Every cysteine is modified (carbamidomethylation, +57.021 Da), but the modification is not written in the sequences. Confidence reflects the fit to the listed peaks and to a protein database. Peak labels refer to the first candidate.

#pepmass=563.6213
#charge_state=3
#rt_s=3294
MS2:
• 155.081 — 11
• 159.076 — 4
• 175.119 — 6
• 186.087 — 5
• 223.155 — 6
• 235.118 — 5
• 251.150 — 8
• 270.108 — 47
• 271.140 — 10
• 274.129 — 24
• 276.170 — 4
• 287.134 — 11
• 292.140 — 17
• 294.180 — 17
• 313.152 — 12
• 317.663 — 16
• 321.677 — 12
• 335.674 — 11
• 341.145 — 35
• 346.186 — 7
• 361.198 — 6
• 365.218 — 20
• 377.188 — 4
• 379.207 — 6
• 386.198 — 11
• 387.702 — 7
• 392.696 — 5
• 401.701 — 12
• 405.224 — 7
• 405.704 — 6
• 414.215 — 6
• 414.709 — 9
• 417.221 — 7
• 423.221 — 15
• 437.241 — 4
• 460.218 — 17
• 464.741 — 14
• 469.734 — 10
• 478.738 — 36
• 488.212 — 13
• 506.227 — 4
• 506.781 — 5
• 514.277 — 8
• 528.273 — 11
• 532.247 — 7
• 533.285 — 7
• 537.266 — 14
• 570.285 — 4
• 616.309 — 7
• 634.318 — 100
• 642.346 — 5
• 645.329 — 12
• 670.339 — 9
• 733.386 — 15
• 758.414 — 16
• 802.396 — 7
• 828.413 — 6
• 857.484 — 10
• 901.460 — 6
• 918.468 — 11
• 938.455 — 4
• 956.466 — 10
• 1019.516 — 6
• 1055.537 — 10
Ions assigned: y2+ +FK (294.180); y3+ +A (365.218); y5+ +GD (537.266); y6+ +P (634.318); y6++ (317.663); y7+ +V (733.386); y9+ +GQ (918.468); y10+ +T (1019.516); b2+ +GP (155.081); b3+ +H (292.140); b4+ +L (405.224); b5+ +Q (533.285); b6+ +H (670.339); b6++ (335.674); b7++ +T (386.198); b8+ +G (828.413); b8++ (414.709); b9+ +Q (956.466); b9++ (478.738); b10+ +V (1055.537); b10++ (528.273); y2-H2O+ (276.170); y6-H2O+ (616.309); b3-H2O+ (274.129); b8-H2O++ (405.704); b9-H2O+ (938.455); b9-H2O++ (469.734); a6+ (642.346); int TG (159.076); int GQ (186.087); int HL-CO (223.155); int PH (235.118); int HL (251.150); int PGD (270.108); int TGQ (287.134); int PGDA (341.145); int HLQ (379.207); int PGDAF (488.212)
Candidate: GPHLQHTGQVPGDAFK [confident]
Modified residues: none
Formula: C75H113N23O22
Monoisotopic mass: 1687.8431 Da
Error: -0.6 ppm
Intensity explained: 71%
From protein: Threonine--tRNA ligase (thrS, Q5LTX8)
Precursor neutral mass: 1687.842 Da
Order taken from the database: G1-P2, G12-D13, F15-K16
Likely co-fragmented peptide: AAQVLLDNGAR (2+), giving y1+ (175.119); b3+ (271.140); y4+ (417.221); y5+ (532.247); y6+ (645.329); y7+ (758.414); y8+ (857.484)

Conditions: The study covers Alteromonas macleodii and Ruegeria pomeroyi DSS-3. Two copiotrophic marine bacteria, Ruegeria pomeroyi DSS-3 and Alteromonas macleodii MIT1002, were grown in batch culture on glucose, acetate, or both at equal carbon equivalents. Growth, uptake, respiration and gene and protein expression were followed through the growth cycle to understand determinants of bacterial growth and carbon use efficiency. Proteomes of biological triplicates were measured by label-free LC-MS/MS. Recorded for this sample: strain: DSS-3; material: cells; medium: acetate. Peptides were generated by digestion with trypsin. Instrument | Orbitrap Fusion.